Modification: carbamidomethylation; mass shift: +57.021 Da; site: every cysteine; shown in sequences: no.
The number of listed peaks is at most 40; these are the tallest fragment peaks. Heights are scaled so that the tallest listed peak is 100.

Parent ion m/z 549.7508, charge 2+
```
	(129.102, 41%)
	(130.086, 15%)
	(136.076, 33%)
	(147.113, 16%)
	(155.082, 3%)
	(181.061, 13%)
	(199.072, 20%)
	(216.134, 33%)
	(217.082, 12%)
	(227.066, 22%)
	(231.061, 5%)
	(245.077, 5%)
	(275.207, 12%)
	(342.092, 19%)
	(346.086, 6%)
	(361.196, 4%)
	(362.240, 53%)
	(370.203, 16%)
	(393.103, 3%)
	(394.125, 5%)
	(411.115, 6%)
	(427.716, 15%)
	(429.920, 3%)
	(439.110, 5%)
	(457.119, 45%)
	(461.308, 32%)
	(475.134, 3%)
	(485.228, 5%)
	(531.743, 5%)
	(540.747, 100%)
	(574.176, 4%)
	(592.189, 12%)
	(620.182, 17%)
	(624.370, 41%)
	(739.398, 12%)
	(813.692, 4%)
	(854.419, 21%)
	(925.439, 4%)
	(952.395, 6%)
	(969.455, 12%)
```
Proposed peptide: EDDDYVSKK, 0.99
Molecular formula: C46H71N11O20 | Calculated mass: 1097.4877 Da | Error: -0.6 ppm | Explained intensity: 88% | Cleavages seen: 8 of 8 | Protein match: Cyclin-H (CCNH, P51946) | Location: 298-306 | Precursor neutral mass: 1097.487 Da | Residues the ladder does not order: none
Labelled peaks:
- 147.11: y1
- 275.21: y2
- 362.24: y3
- 461.31: y4
- 624.37: y5
- 739.40: y6
- 370.20: y6^2
- 854.42: y7
- 427.72: y7^2
- 969.46: y8
- 485.23: y8^2
- 245.08: b2
- 475.13: b4
- 952.40: b8
- 129.10: y1-H2O
- 130.09: y1-NH3
- 361.20: y6-H2O^2
- 227.07: b2-H2O
- 342.09: b3-H2O
- 457.12: b4-H2O
- 620.18: b5-H2O
- 217.08: a2
- 540.75: precursor-H2O^2
- 216.13: internal-SK
- 231.06: internal-DD
- 346.09: internal-DDD
- 394.13: internal-DDY
- 136.08: Imm-Y

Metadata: The sample analysed here came from Homo sapiens. Fragmentation by HCD.